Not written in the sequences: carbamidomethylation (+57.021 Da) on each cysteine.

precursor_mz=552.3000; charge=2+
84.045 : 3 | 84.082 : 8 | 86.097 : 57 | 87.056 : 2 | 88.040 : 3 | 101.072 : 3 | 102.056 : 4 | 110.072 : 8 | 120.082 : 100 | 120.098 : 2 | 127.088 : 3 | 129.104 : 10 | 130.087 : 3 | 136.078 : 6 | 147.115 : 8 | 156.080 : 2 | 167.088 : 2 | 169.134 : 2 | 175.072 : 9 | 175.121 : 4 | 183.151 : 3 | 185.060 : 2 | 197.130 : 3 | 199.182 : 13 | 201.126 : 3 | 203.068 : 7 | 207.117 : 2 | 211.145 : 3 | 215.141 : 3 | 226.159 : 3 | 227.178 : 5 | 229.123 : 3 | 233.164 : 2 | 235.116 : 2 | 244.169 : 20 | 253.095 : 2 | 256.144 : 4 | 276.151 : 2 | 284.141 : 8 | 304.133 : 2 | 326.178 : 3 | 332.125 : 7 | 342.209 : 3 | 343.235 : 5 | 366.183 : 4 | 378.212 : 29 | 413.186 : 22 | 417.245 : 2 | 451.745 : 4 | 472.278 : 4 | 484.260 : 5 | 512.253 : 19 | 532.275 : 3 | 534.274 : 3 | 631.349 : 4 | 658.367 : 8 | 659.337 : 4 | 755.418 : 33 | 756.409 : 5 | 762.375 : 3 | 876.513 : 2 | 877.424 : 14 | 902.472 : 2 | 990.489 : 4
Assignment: LLDMVDLER
Confidence: 90%
Elemental formula: C47H82N12O16S; Mass error: +14.7 ppm; Cleavages seen: 7 of 8
Peak assignments:
imm. E-18: 84.05
imm. L/I: 86.10
imm. D: 88.04
imm. E: 102.06
y1: 175.12
a2: 199.18
b2: 227.18
b3: 342.21
y3: 417.25
y4: 532.28
y5: 631.35
y6: 762.38
y7: 877.42
y8: 990.49

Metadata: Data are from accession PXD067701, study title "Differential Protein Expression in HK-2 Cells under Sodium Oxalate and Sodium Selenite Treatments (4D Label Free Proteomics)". In terms of species, the sample is from Homo sapiens. Recorded for this sample: strain: HK-2; material: cells. Cleaved with trypsin. The instrument in this experiment was Q Exactive; ions were fragmented by HCD.